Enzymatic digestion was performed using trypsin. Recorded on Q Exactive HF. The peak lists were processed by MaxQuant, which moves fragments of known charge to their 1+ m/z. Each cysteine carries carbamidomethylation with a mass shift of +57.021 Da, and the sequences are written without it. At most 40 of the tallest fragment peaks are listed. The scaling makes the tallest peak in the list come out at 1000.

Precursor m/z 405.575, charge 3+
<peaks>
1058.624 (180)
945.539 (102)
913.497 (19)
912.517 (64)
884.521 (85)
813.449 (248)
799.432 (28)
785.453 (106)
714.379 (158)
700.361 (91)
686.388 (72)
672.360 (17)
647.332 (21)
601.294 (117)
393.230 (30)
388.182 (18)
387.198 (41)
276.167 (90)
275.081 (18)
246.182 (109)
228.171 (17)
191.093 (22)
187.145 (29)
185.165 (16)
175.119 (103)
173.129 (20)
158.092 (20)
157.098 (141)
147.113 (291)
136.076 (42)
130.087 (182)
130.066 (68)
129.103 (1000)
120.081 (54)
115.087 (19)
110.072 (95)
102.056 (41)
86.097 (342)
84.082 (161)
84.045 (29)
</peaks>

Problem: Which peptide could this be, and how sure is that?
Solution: GVLTDRDIVVK (high)

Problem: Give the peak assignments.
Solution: 84.082 [immonium K-NH3]; 86.097 [immonium L/I]; 129.103 [a2]; 130.087 [y1-NH3]; 147.113 [y1]; 157.098 [b2]; 173.129 [y3^2+]; 228.171 [y2-H2O]; 246.182 [y2]; 945.539 [y8]; 1058.624 [y9]